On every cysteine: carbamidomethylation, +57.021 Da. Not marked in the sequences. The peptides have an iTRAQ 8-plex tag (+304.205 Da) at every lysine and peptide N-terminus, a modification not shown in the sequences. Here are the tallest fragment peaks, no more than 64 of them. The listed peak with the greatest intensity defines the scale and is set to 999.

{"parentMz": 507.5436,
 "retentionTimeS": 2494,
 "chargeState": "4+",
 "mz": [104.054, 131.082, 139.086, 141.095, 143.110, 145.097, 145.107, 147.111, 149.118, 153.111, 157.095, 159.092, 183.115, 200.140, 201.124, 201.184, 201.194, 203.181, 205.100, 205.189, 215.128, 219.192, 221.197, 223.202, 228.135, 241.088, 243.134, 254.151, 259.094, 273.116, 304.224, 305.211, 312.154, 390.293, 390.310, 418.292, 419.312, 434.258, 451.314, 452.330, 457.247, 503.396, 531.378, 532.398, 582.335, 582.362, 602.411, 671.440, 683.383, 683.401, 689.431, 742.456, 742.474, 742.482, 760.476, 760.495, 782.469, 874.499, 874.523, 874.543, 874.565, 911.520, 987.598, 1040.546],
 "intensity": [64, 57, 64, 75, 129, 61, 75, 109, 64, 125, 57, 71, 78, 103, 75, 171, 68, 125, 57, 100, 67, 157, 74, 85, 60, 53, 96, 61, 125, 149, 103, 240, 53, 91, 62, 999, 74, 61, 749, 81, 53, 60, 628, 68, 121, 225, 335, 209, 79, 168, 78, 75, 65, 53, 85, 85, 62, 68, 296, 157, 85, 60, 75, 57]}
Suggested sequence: LLASANLEEVTMK (0.99)
PTMs: only the fixed ones | Monoisotopic mass: 2026.1594 Da | Intensity explained: 57% | Backbone bonds with an ion: 12 of 12 | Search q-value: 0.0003 | Source protein: DEK-C domain-containing protein (DEK, A0ABI7Z891) | Protein's organism: Felis catus | Residues whose order the peaks leave open: none
What each peak is: 451.314 y1; 582.362 y2; 683.401 y3; 782.469 y4; 911.520 y5; 1040.546 y6; 418.292 b1; 531.378 b2; 602.411 b3; 689.431 b4; 760.495 b5; 874.523 b6; 987.598 b7; 671.440 b4-H2O; 742.474 b5-H2O; 390.293 a1; 201.124 internal-VT; 243.134 internal-LE; 273.116 internal-SAN; 104.054 Imm-M; 305.211 cleaved tag

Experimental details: Origin (species): Felis catus. The sample: time: 7 days post-infection. Protein cleavage by trypsin. Run on TripleTOF 5600.